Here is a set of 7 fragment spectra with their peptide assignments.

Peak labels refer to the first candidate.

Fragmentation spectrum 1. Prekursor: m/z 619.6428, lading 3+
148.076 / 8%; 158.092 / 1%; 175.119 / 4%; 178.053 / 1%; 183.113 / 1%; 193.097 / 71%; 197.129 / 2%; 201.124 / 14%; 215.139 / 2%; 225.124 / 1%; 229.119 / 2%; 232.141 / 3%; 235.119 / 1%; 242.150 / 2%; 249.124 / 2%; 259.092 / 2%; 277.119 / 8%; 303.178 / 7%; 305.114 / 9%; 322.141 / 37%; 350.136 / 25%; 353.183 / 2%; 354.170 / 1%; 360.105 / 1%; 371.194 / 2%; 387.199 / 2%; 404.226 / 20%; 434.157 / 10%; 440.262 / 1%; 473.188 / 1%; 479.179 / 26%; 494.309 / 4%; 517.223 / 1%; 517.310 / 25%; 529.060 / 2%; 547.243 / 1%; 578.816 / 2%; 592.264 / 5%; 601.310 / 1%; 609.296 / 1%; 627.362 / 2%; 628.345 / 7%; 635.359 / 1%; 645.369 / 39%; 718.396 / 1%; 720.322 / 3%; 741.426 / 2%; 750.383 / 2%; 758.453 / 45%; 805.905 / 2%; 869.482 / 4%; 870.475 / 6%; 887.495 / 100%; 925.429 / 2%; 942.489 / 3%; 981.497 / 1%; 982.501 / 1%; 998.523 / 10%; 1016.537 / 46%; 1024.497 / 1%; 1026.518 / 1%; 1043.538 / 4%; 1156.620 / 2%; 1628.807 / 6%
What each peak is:
494.309: y4
718.396: y6
942.489: y8
1043.538: y9
1156.620: y10
578.816: y10++
635.359: y11++
750.383: y13++
1628.807: y14
229.119: b2
473.188: b4
1026.518: y9-NH3
805.905: y14-H2O++
201.124: a2
ID: DLEDDIITSHSHPHIK
Match probability: 90%
Modified residues: none | Matched intensity: 8% | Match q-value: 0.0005

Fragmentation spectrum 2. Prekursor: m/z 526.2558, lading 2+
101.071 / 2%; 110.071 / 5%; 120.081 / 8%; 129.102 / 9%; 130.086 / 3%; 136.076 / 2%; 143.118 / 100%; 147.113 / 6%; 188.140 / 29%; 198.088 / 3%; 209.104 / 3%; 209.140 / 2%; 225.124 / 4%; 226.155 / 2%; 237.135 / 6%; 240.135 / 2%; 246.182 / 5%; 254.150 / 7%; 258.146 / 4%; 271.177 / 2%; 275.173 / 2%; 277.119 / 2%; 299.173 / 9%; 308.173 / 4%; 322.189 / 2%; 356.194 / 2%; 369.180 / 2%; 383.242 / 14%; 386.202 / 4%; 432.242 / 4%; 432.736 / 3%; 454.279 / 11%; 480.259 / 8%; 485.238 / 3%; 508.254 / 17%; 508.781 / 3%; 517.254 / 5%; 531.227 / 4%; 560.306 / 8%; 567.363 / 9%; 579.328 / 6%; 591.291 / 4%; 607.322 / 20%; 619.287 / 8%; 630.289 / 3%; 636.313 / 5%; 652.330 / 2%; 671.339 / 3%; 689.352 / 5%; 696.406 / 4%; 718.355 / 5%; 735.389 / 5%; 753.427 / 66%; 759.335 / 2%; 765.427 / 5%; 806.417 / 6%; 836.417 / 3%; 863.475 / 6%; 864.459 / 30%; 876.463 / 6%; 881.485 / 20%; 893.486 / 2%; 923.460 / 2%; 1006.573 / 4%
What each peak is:
147.113: y1
275.173: y2
560.306: y5
689.352: y6
836.417: y7
923.460: y8
129.102: y1-H2O
130.086: y1-NH3
258.146: y2-NH3
386.202: y3-H2O
671.339: y6-H2O
198.088: b2-H2O
531.227: b5-H2O
630.289: b6-H2O
759.335: b7-H2O
101.071: a1
517.254: precursor-H2O++
120.081: F immonium
ID: QSFEGVEQK
Match probability: 90%
Modified residues: none | Matched intensity: 14% | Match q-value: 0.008

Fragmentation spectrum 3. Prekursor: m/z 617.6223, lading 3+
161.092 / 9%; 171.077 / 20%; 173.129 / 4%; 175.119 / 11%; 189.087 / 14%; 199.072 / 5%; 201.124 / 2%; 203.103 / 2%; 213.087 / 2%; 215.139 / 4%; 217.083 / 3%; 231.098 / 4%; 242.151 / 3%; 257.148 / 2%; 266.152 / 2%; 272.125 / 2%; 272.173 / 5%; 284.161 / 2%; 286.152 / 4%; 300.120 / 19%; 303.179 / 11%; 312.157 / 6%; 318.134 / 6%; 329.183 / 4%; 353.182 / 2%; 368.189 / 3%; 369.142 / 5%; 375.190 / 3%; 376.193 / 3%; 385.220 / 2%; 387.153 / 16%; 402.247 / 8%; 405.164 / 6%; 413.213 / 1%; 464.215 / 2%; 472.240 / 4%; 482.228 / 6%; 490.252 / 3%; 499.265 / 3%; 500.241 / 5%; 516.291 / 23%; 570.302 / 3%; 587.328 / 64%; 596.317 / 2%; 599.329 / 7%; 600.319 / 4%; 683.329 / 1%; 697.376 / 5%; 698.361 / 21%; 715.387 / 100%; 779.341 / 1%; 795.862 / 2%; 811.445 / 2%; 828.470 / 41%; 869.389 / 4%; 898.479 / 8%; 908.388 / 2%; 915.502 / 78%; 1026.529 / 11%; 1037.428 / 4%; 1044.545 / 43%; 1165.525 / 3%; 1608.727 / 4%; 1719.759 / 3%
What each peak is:
779.341: y7
908.388: y8
1037.428: y9
1165.525: y10
683.329: y12++
1608.727: y14
869.389: y15++
472.240: b8++
795.862: y14-H2O++
1719.759: y15-H2O
215.139: a2
ID: IEENSLKEEESTEGEK
Match probability: 90%
Modified residues: none | Matched intensity: 5% | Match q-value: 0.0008

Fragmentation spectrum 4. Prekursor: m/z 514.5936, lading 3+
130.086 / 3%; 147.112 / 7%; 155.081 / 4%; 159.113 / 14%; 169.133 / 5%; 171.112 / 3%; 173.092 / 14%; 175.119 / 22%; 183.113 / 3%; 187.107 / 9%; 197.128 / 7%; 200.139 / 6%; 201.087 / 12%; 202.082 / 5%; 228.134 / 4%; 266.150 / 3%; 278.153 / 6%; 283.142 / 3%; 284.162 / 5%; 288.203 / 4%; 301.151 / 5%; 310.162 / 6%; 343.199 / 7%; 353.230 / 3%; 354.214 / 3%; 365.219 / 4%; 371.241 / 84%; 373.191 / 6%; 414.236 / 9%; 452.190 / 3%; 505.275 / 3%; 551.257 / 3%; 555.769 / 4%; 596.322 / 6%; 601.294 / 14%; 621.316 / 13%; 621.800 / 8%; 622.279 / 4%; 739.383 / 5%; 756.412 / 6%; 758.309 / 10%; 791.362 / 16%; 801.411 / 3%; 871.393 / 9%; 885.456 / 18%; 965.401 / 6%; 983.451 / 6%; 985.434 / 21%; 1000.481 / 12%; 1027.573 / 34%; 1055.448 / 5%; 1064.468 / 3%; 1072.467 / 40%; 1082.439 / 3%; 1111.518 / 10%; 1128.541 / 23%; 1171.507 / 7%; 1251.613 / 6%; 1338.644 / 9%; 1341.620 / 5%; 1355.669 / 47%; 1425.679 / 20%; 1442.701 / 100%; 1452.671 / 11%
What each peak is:
175.119: y1
371.241: y3
756.412: y6
885.456: y7
1000.481: y8
1128.541: y9
621.316: y10++
1355.669: y11
1442.701: y12
187.107: b2
301.151: b3
414.236: b4
353.230: y3-H2O
354.214: y3-NH3
739.383: y6-NH3
983.451: y8-NH3
1111.518: y9-NH3
555.769: y9-H2O++
1338.644: y11-NH3
1425.679: y12-NH3
283.142: b3-H2O
159.113: a2
169.133: int PV-CO
197.128: int PV
200.139: int NI-CO
202.082: int SN
228.134: int NI
ID: VSNIQDENRDPVR
Match probability: 99%
Modified residues: none | Matched intensity: 60% | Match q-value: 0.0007

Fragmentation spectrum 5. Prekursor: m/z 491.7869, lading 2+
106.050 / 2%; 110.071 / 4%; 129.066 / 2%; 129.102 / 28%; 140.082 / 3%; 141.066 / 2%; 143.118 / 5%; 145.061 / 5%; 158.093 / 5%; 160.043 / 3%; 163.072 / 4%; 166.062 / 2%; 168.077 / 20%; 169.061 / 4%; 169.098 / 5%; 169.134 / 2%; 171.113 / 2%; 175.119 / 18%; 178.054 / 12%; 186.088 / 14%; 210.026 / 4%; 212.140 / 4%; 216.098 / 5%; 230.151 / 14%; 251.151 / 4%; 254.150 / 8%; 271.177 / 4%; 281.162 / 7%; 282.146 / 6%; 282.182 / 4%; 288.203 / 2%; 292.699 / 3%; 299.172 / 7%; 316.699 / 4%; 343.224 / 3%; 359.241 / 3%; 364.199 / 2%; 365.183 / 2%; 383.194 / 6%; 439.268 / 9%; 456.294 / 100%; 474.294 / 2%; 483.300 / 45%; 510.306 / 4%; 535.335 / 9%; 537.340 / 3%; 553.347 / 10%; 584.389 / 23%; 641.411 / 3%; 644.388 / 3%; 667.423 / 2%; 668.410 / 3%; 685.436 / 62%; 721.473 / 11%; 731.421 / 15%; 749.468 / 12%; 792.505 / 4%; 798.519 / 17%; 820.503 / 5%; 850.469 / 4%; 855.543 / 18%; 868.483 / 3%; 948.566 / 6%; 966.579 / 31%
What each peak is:
106.050: y1
163.072: y2
553.347: b5
749.468: b7
820.503: b8
439.268: b9++
145.061: y2-H2O
216.098: y3-H2O
535.335: b5-H2O
316.699: b6-H2O++
721.473: a7
792.505: a8
ID: RLPVSPVAGS
Match probability: 90%
Modified residues: none | Matched intensity: 13% | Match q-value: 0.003

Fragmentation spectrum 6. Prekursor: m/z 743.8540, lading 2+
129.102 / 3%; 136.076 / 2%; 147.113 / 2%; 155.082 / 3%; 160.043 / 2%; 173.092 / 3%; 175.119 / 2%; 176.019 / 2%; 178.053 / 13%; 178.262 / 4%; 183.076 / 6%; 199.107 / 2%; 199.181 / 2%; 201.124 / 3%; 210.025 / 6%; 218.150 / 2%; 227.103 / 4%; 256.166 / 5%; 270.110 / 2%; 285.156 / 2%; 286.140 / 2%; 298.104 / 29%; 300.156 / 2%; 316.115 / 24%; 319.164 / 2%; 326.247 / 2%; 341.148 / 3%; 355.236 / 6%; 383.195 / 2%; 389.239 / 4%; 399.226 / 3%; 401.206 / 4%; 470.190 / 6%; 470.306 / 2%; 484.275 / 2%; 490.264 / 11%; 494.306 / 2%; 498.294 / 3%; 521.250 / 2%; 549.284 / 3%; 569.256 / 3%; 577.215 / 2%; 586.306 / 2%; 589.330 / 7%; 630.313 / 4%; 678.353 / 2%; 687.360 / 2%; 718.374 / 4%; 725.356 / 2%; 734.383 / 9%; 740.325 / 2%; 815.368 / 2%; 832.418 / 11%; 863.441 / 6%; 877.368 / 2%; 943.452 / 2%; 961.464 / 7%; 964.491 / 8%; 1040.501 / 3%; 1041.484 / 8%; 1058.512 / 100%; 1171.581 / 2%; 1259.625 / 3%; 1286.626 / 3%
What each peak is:
147.113: y1
218.150: y2
490.264: y5
589.330: y6
718.374: y7
832.418: y8
961.464: y9
1058.512: y10
586.306: y11++
1286.626: y12
316.115: b3
129.102: y1-H2O
201.124: y2-NH3
943.452: y9-H2O
1040.501: y10-H2O
1041.484: y10-NH3
521.250: y10-NH3++
183.076: b2-H2O
298.104: b3-H2O
173.092: a2
199.107: int PE-CO
227.103: int PE
286.140: int EVG
300.156: int ADL
341.148: int PEN
470.190: int PENE
569.256: int PENEV
ID: EADLPENEVGNTAK
Match probability: 99%
Modified residues: none | Matched intensity: 67% | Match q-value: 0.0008

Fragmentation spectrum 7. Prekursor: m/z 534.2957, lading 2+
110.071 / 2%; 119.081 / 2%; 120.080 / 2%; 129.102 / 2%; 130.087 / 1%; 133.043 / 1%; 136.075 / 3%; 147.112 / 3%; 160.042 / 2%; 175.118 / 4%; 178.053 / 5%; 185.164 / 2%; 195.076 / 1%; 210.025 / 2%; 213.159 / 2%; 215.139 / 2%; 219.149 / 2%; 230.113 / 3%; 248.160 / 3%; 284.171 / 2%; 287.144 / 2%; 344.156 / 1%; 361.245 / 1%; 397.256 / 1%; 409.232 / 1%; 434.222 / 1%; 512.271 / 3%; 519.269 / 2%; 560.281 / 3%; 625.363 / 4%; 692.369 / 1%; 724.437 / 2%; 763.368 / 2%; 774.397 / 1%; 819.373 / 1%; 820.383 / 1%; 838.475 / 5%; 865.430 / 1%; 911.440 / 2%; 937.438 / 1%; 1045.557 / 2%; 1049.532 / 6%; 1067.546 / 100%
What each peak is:
147.112: y1
284.171: y2
397.256: y3
625.363: y5
724.437: y6
838.475: y7
230.113: b2
344.156: b3
129.102: y1-H2O
130.087: y1-NH3
110.071: H immonium
ID: TQNVLDLHK
Match probability: 90%
Modified residues: none | Matched intensity: 14% | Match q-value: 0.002

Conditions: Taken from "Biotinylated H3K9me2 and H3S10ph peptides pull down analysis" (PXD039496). In terms of species, the sample is from Mus musculus. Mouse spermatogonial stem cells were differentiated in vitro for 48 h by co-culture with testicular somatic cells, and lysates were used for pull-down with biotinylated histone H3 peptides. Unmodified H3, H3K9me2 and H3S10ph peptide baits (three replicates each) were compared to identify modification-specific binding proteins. The proteins had been digested by trypsin. The data come from Orbitrap Fusion Lumos. Fragments with a clear isotope pattern were recalculated as singly charged ions.